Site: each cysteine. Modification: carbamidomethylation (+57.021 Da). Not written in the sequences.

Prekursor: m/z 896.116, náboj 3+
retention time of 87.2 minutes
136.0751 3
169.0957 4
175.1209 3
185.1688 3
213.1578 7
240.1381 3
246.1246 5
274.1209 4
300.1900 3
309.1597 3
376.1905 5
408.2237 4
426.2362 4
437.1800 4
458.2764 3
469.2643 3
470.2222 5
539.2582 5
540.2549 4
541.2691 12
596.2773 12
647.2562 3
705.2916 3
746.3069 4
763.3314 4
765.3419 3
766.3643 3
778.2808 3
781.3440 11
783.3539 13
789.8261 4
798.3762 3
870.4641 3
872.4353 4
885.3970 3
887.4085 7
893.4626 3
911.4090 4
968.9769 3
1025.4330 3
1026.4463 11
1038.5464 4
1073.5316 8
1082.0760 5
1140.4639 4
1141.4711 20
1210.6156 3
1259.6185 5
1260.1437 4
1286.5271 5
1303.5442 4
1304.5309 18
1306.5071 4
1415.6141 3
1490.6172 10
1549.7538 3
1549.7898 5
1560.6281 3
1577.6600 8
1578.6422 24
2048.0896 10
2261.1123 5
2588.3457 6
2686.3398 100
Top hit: APASVDPILENAFRS(ph)PAHGESTLVK
Est. probability: 0.90
Modifications: phosphorylation on S15
Elemental formula: C115H185N32O40P
Theoretical neutral mass: 2685.3163 Da
Cleavages seen: 7 of 24
Observed mass: 2685.326 Da
Residues whose order the peaks leave open: S4-V5, P7-S15, P16-A17, H18-K25
Explained peaks: 541.2691 = b6, 2048.0896 = y19-H3PO4, 1073.5316 = y19++, 2261.1123 = y20, 1082.0760 = y20-H3PO4++, 1259.6185 = y23++, 872.4353 = y24+++, 426.2362 = b5, 1038.5464 = y10, 169.0957 = b2, 408.2237 = b5-H2O, 240.1381 = b3, 1210.6156 = y23-H3PO4++, 309.1597 = b4-H2O, 870.4641 = y8
Probably mixed in: LVSWYDNEWGYSNR/2 at m/z 894.90, with 213.1578 = b2, 300.1900 = b3, 376.1905 = y3, 539.2582 = y4, 596.2773 = y5, 1140.4639 = y9

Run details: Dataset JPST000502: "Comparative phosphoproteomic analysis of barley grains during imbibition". Sample conditions: organism: Hordeum vulgare; strain: Golden Promise; material: embryo; extract: phosphopeptide enrichment (HAMMOC, titania). The proteins were cleaved with trypsin. For these measurements the instrument was TripleTOF 5600.